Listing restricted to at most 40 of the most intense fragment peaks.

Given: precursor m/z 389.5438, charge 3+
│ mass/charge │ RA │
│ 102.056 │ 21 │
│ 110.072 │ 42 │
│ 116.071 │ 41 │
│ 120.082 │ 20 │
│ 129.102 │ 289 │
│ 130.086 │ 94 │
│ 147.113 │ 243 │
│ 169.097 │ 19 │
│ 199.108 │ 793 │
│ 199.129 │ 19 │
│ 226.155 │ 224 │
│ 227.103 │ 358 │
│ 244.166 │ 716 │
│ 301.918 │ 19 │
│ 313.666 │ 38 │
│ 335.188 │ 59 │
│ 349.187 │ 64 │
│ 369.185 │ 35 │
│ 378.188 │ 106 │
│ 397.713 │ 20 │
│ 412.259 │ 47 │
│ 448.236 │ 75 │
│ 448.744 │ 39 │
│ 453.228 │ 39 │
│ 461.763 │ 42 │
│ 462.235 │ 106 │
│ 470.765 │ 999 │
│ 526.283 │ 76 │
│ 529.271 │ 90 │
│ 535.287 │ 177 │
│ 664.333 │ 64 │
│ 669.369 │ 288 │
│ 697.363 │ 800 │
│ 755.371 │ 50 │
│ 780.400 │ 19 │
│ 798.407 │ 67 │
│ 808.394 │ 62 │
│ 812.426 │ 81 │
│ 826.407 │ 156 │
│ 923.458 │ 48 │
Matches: {"PEPSRSTPAPK": "near certain, 98%"}
PTMs: none; Elemental formula: C50H83N15O17; Monoisotopic mass: 1165.6091 Da; Precursor error: +0.4 ppm; Bond coverage: 5 of 10; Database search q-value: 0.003; Organism: Mus musculus; Neutral mass: 1165.610 Da
Ions assigned:
* 470.765 = y9++
* 199.108 = a2+
* 244.166 = y2+
* 227.103 = b2+
* 129.102 = y1-H2O+
* 147.113 = y1+
* 226.155 = y2-H2O+
* 535.287 = y10++
* 462.235 = b9++
* 378.188 = b7++
* 130.086 = y1-NH3+
* 529.271 = internal PSRST
* 526.283 = y10-H2O++
* 755.371 = b7+
* 923.458 = b9+
* 412.259 = y4+
* 461.763 = y9-H2O++
* 453.228 = b9-H2O++
* 369.185 = b7-H2O++
* 102.056 = Imm-E
* 169.097 = internal PA

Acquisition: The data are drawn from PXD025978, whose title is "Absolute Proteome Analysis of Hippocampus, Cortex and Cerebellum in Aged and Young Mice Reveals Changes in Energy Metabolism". The sample analysed here came from Mus musculus. Experimental condition: strain: C57BL/10J; extract: SDS lysate, MED FASP LysC and trypsin digest. Proteins were proteolysed with trypsin. Fragment spectra were generated by HCD and measured on Q Exactive HF.